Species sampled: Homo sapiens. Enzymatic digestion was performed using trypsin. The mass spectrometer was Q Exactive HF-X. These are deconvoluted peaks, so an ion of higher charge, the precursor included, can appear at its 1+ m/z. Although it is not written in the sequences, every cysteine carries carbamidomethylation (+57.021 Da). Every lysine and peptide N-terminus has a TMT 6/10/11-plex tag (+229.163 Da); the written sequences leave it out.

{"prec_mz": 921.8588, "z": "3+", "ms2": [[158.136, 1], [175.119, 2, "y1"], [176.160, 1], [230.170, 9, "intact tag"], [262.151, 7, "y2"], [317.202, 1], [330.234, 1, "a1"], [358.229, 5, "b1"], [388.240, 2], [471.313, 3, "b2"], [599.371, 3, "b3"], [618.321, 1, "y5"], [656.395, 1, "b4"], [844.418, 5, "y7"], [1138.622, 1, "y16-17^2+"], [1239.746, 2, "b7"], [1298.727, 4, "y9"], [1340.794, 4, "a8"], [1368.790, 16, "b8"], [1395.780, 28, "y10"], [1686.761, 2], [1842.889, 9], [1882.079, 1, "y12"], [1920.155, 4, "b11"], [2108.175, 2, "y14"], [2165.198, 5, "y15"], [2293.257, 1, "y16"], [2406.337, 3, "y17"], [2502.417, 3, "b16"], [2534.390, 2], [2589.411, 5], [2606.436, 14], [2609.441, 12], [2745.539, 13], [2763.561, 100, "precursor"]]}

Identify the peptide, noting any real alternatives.
QLQGPEKEPPKPEQVESR
Certainty: confident

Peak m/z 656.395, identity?
It is b4 at m/z 656.395: the first 4 residues (QLQG), charge 1+.